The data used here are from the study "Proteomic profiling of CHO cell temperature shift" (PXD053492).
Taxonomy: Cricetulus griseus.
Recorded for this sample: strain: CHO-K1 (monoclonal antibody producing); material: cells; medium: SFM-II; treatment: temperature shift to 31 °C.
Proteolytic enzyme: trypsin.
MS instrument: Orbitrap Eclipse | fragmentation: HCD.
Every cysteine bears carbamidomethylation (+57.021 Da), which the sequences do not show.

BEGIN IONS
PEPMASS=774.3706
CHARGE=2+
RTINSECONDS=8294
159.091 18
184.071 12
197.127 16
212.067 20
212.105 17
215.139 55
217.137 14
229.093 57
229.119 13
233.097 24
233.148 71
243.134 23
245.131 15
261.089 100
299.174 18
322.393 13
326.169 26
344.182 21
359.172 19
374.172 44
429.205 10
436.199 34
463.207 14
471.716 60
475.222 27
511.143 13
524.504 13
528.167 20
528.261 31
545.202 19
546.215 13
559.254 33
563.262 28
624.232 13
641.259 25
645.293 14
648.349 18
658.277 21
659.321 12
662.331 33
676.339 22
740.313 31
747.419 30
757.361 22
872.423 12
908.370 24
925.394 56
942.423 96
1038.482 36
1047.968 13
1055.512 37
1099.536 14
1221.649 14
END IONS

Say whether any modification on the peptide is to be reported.
No modification to report.

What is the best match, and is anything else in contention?
NNSNDIVNAIMELT
Conf.: 99%

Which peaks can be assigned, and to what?
212.067 b2-NH3, 215.139 y2-H2O, 217.137 internal-IM-CO, 229.093 b2, 229.119 internal-DI, 233.097 internal-ME-CO, 233.148 y2, 243.134 internal-EL, 245.131 internal-IM, 261.089 internal-ME, 344.182 y3-H2O, 374.172 internal-IME, 475.222 y4-H2O, 528.167 b5-NH3, 545.202 b5, 641.259 b6-NH3, 658.277 b6, 740.313 b7-NH3, 757.361 b7, 925.394 b9-NH3, 942.423 b9, 1038.482 b10-NH3, 1055.512 b10

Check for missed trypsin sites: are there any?
None were missed.

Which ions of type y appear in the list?
y2.

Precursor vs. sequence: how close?
Expected m/z 774.3721; deviation -2.0 ppm.